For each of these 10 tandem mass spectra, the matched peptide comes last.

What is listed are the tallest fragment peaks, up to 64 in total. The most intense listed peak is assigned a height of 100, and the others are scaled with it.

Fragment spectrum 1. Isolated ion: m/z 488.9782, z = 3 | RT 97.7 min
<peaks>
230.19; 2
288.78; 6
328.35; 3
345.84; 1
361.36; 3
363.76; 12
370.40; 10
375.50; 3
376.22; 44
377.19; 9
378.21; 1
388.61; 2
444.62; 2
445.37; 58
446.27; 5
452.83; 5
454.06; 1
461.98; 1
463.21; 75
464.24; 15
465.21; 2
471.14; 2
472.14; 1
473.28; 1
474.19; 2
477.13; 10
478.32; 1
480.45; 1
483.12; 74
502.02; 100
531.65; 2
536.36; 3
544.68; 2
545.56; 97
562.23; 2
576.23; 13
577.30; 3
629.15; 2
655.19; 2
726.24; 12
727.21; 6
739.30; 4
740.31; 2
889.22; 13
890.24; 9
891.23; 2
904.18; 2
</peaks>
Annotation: 288.78 -> y3++, 328.35 -> b4++, 363.76 -> b5++, 370.40 -> y4++, 376.22 -> y1, 377.19 -> y1 isotope, 445.37 -> b6++, 463.21 -> y2, 464.24 -> y2 isotope, 483.12 -> parent-H2O+++, 502.02 -> b7++, 536.36 -> b8-H2O++, 545.56 -> b8++, 576.23 -> y3, 577.30 -> y3 isotope, 726.24 -> b5, 727.21 -> b5 isotope, 739.30 -> y4, 740.31 -> y4 isotope, 889.22 -> b6, 890.24 -> b6 isotope
Suggested sequence: [TMT6plex]-LLQAAYLSK[TMT6plex] 99%
Modified residues: a TMT 6/10/11-plex tag on the N-terminus and a TMT 6/10/11-plex tag on K9; Elemental formula: C63[13C]8H119N13[15N]2O17; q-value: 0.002; Protein match: Plexin-A4 (Plxna4, Q80UG2)

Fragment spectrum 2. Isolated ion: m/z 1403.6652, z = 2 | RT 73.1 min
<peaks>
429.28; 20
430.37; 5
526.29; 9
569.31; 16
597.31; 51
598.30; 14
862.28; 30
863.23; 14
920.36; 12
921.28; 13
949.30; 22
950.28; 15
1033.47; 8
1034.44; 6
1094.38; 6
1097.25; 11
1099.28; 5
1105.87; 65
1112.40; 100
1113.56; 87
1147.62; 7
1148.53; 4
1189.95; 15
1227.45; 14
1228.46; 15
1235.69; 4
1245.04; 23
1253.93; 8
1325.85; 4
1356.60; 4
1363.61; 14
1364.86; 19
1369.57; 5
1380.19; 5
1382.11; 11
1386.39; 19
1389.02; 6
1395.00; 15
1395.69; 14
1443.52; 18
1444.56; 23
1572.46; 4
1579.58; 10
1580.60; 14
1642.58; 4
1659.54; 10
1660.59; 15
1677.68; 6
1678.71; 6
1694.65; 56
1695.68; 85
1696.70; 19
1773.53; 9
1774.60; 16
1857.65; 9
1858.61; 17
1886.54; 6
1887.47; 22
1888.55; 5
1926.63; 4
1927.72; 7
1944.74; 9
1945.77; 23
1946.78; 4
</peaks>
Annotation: 429.28 -> b2, 430.37 -> b2 isotope, 526.29 -> b3, 569.31 -> a4, 597.31 -> b4, 598.30 -> b4 isotope, 862.28 -> y8, 863.23 -> y8 isotope, 920.36 -> b7, 949.30 -> y9, 950.28 -> y9 isotope, 1033.47 -> b8, 1034.44 -> b8 isotope, 1094.38 -> y10-H2O, 1105.87 -> y20++, 1112.40 -> y10, 1113.56 -> y10 isotope, 1147.62 -> b9, 1148.53 -> b9 isotope, 1189.95 -> y22++, 1227.45 -> y11, 1253.93 -> y23++, 1356.60 -> y12, 1363.61 -> b11, 1443.52 -> y13, 1572.46 -> y14, 1579.58 -> b13, 1642.58 -> y15-NH3, 1659.54 -> y15, 1677.68 -> b14-NH3, 1678.71 -> b14-NH3 isotope, 1694.65 -> b14, 1773.53 -> y16, 1857.65 -> b15, 1927.72 -> b16-NH3, 1944.74 -> b16
Suggested sequence: [TMT6plex]-AQPAPPELNSESEDYSPSSSETVR 99%
Modified residues: a TMT 6/10/11-plex tag on the N-terminus; Elemental formula: C115[13C]4H185N30[15N]O47; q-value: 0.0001; Protein match: Serine/threonine-protein kinase DCLK1 (Dclk1, Q9JLM8)

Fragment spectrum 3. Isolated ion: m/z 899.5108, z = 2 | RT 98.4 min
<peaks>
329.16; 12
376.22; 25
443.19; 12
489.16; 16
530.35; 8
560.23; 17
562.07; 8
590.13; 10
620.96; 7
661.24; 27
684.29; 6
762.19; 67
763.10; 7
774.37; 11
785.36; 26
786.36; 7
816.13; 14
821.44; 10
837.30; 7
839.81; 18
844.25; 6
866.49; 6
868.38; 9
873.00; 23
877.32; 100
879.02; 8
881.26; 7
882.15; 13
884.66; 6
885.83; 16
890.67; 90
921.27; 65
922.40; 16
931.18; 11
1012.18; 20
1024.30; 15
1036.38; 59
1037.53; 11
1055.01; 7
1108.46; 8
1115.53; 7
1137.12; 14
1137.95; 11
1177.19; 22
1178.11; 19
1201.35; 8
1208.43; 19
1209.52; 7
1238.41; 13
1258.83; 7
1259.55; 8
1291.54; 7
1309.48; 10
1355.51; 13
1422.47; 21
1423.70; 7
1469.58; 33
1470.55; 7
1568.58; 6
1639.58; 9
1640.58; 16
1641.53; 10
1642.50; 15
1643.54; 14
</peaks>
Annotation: 329.16 -> b1, 376.22 -> y1, 443.19 -> b2, 489.16 -> y2, 560.23 -> y3, 562.07 -> a3, 590.13 -> b3, 661.24 -> y4, 762.19 -> b5, 763.10 -> b5 isotope, 774.37 -> y5, 877.32 -> b6, 890.67 -> parent-H2O++, 921.27 -> y6, 922.40 -> y6 isotope, 1024.30 -> b7, 1036.38 -> y7, 1037.53 -> y7 isotope, 1208.43 -> y9, 1209.52 -> y9 isotope, 1238.41 -> b9, 1291.54 -> b10-H2O, 1309.48 -> b10, 1355.51 -> y10, 1422.47 -> b11, 1469.58 -> y11, 1470.55 -> y11 isotope
Suggested sequence: [TMT6plex]-VNFGDDFLTALK[TMT6plex] 99%
Modified residues: a TMT 6/10/11-plex tag on the N-terminus and a TMT 6/10/11-plex tag on K12; Elemental formula: C78[13C]8H134N16[15N]2O23; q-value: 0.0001; Protein match: Tubulin-specific chaperone E (Tbce, Q8CIV8)

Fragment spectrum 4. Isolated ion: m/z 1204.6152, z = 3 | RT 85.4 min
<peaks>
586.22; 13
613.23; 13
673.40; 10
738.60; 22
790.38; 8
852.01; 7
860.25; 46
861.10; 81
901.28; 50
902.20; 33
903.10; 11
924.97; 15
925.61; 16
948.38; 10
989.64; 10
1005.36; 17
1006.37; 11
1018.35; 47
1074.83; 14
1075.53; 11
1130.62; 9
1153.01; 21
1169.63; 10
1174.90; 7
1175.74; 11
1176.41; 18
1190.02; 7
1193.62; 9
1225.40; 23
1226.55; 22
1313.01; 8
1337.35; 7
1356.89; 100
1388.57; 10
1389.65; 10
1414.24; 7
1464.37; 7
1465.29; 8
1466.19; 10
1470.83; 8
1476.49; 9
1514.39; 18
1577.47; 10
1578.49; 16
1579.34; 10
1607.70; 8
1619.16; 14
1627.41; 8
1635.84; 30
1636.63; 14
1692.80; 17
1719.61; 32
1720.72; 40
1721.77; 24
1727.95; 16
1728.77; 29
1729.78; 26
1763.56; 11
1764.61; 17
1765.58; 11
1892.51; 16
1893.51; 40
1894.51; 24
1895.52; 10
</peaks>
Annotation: 586.22 -> b3, 613.23 -> y8++, 790.38 -> y3, 860.25 -> y12++, 901.28 -> b6, 902.20 -> b6 isotope, 924.97 -> y13++, 948.38 -> y5, 989.64 -> y14++, 1005.36 -> y6, 1006.37 -> y6 isotope, 1018.35 -> y15++, 1074.83 -> y16++, 1193.62 -> b19++, 1225.40 -> y8, 1226.55 -> y8 isotope, 1313.01 -> y20++, 1388.57 -> y9, 1389.65 -> y9 isotope, 1464.37 -> b11, 1577.47 -> b12, 1619.16 -> b26++, 1719.61 -> y12, 1720.72 -> y12 isotope, 1763.56 -> b14, 1892.51 -> b15
Suggested sequence: [TMT6plex]-IGWSLDSC[Carbamidomethyl]STQLGEEPFSYGYGGTGK[TMT6plex]K[TMT6plex] 99%
Modified residues: a TMT 6/10/11-plex tag on the N-terminus, carbamidomethylation on C8, a TMT 6/10/11-plex tag on K26 and a TMT 6/10/11-plex tag on K27; Elemental formula: C153[13C]12H250N35[15N]3O50S; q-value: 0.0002; Protein match: Heterogeneous nuclear ribonucleoprotein U-like protein 1 (Hnrnpul1, Q8VDM6)

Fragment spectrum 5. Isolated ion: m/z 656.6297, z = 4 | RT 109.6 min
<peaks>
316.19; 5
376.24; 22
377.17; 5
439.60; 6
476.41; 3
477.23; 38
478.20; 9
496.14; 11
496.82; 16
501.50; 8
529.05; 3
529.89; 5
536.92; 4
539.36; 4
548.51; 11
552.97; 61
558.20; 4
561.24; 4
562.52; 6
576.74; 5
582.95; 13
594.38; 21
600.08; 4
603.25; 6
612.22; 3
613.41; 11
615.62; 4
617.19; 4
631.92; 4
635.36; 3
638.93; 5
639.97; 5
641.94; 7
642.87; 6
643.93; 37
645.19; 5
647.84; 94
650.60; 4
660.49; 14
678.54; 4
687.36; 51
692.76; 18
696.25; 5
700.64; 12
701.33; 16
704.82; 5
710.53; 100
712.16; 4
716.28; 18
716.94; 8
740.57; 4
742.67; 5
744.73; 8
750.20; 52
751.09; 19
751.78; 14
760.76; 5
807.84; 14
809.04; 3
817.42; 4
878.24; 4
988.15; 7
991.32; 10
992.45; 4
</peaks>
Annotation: 376.24 -> y1, 377.17 -> y1 isotope, 477.23 -> y2, 478.20 -> y2 isotope, 548.51 -> y3, 552.97 -> b8++, 643.93 -> y10-H2O++, 660.49 -> b10++, 687.36 -> y11-H2O++ or a5, 991.32 -> b7, 992.45 -> b7 isotope
Suggested sequence: [TMT6plex]-DGVTLYLLQSVDQSLLTATK[TMT6plex] 90%
Modified residues: a TMT 6/10/11-plex tag on the N-terminus and a TMT 6/10/11-plex tag on K20; Elemental formula: C112[13C]8H201N25[15N]2O37; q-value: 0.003; Protein match: Structural maintenance of chromosomes flexible hinge domain-containing protein 1 (Smchd1, Q6P5D8)

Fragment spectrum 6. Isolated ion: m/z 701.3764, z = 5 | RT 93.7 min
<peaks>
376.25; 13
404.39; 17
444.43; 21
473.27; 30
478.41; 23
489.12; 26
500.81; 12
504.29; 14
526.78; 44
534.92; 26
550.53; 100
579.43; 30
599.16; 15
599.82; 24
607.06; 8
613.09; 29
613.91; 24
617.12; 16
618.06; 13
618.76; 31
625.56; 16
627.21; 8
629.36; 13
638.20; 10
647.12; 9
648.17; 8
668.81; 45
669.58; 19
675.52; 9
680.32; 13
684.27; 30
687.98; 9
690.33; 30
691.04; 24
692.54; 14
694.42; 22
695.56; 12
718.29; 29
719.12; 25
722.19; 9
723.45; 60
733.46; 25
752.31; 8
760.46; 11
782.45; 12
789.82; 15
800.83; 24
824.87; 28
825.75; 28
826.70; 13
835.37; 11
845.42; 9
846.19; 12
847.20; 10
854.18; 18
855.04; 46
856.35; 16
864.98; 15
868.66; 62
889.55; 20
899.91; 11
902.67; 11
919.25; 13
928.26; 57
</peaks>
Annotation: 376.25 -> y1, 444.43 -> b6++, 668.81 -> y9++, 692.54 -> y3, 928.26 -> y14++
Suggested sequence: [TMT6plex]-RMPGTDAPGIPAALAFGSQVSDTLLDC[Carbamidomethyl]RK[TMT6plex] 99%
Modified residues: a TMT 6/10/11-plex tag on the N-terminus, carbamidomethylation on C27 and a TMT 6/10/11-plex tag on K29; Elemental formula: C146[13C]8H254N40[15N]2O46S2; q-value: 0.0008; Protein match: Dynactin subunit 1 (Dctn1, O08788)

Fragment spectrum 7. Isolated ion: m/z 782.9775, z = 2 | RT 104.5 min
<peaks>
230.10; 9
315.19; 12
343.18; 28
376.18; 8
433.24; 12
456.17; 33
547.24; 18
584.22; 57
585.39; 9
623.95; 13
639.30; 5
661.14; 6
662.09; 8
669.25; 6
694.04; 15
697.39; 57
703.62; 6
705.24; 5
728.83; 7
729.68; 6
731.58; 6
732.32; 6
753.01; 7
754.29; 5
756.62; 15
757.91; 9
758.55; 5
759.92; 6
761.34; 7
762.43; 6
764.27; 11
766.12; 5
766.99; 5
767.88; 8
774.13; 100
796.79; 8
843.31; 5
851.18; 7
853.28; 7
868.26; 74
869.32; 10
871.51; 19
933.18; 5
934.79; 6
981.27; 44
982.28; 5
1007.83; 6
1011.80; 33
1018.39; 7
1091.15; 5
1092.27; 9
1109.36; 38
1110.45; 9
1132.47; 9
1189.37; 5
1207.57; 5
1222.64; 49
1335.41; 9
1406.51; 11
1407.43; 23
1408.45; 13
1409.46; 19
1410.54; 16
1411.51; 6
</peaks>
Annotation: 315.19 -> a1, 343.18 -> b1, 376.18 -> y1, 433.24 -> y2, 456.17 -> b2, 547.24 -> y3, 584.22 -> b3, 585.39 -> b3 isotope, 669.25 -> a4, 694.04 -> y4, 697.39 -> b4, 764.27 -> y5-NH3, 774.13 -> parent-H2O++, 851.18 -> y6-NH3, 853.28 -> b6-H2O, 868.26 -> y6, 869.32 -> y6 isotope, 871.51 -> b6, 981.27 -> y7, 982.28 -> y7 isotope, 1018.39 -> b7, 1109.36 -> y8, 1110.45 -> y8 isotope, 1132.47 -> b8, 1189.37 -> b9, 1222.64 -> y9
Suggested sequence: [TMT6plex]-LLQISSFNGK[TMT6plex] 99%
Modified residues: a TMT 6/10/11-plex tag on the N-terminus and a TMT 6/10/11-plex tag on K10; Elemental formula: C66[13C]8H123N15[15N]2O19; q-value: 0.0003

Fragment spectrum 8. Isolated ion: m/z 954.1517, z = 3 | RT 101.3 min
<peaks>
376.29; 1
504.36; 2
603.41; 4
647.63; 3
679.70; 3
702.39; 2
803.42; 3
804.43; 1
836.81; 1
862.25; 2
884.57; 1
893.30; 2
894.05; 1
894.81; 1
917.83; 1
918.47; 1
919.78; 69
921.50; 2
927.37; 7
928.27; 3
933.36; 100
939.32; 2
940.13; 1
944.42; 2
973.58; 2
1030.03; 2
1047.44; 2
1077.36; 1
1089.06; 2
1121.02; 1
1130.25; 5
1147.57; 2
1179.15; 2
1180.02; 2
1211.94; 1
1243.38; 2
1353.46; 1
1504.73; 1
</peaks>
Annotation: 504.36 -> y2, 603.41 -> y3, 679.70 -> b9++, 702.39 -> y4, 803.42 -> y5, 804.43 -> y5 isotope, 893.30 -> b13++, 1243.38 -> b19++
Suggested sequence: [TMT6plex]-M[Oxidation]GFC[Carbamidomethyl]TDREDINSLC[Carbamidomethyl]LTVVQK[TMT6plex] 90%
Modified residues: a TMT 6/10/11-plex tag on the N-terminus, oxidation on M1, carbamidomethylation on C4, carbamidomethylation on C14 and a TMT 6/10/11-plex tag on K20; Elemental formula: C115[13C]8H204N30[15N]2O39S3; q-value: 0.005; Protein match: Hydroxymethylglutaryl-CoA synthase, cytoplasmic (Hmgcs1, Q8JZK9)

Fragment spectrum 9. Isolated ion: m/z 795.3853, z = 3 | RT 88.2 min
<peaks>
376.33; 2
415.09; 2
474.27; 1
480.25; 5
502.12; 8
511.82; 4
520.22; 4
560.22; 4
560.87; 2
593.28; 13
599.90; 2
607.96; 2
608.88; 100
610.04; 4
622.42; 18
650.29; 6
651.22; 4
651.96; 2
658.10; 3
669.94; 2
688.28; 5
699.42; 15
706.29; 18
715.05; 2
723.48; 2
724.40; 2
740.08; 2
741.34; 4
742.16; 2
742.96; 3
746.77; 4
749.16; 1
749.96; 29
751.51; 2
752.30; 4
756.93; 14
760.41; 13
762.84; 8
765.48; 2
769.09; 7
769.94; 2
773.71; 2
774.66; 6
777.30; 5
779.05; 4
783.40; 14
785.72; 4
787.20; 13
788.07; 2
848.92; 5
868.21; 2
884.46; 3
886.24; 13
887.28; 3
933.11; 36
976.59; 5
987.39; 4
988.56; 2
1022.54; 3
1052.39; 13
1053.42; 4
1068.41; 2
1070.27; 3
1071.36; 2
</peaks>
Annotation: 376.33 -> y1, 502.12 -> b5-H2O, 520.22 -> b5, 593.28 -> y3-NH3, 608.88 -> y9++, 622.42 -> y15+++, 650.29 -> y10-H3PO4++, 688.28 -> b7, 699.42 -> y10++, 741.34 -> y4, 742.16 -> y4 isotope, 749.96 -> y11++, 787.20 -> b8, 788.07 -> b8 isotope, 848.92 -> y13++, 886.24 -> b9, 933.11 -> y15++, 976.59 -> y16++, 987.39 -> b10, 988.56 -> b10 isotope, 1022.54 -> y7
Suggested sequence: [Acetyl]-SSDTSPAVVTT[Phospho]PPPPSMPHK[TMT6plex] 99%
Modified residues: acetylation on the N-terminus, phosphorylation on T11 and a TMT 6/10/11-plex tag on K20; Elemental formula: C98[13C]4H164N24[15N]O36PS; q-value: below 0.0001; Protein match: Gamma-adducin (Add3, Q9QYB5)

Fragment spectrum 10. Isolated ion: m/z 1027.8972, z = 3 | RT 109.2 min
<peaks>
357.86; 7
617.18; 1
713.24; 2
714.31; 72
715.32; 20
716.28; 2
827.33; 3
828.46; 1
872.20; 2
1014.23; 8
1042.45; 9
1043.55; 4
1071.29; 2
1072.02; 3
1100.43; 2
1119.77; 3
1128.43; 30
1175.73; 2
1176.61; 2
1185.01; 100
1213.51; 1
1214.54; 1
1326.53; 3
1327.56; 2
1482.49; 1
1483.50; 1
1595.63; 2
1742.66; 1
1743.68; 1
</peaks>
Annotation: 617.18 -> y4, 714.31 -> y5, 715.32 -> y5 isotope, 827.33 -> y6, 828.46 -> y6 isotope, 872.20 -> b6, 1042.45 -> b8, 1043.55 -> b8 isotope, 1072.02 -> b18++, 1128.43 -> b19++, 1175.73 -> b20-H2O++, 1185.01 -> b20++, 1326.53 -> y23++, 1482.49 -> b12, 1483.50 -> b12 isotope, 1595.63 -> b13, 1742.66 -> b14, 1743.68 -> b14 isotope
Suggested sequence: [TMT6plex]-AEVLDDGLPEDVLFGNLDLLPPSGK[TMT6plex] 90%
Modified residues: a TMT 6/10/11-plex tag on the N-terminus and a TMT 6/10/11-plex tag on K25; Elemental formula: C134[13C]8H227N29[15N]2O44; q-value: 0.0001; Protein match: Cell cycle and apoptosis regulator protein 2 (Ccar2, Q8VDP4)

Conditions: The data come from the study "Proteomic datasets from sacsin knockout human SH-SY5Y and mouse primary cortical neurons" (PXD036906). This sample is of Mus musculus origin. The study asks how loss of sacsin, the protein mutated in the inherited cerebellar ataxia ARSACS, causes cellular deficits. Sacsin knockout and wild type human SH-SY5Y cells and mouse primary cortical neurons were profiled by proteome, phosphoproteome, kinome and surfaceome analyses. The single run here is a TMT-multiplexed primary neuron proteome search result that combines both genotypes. Cleavage enzyme: trypsin. The experiment used CID for fragmentation. Low-resolution MS/MS; allow 0.5 m/z on fragment masses.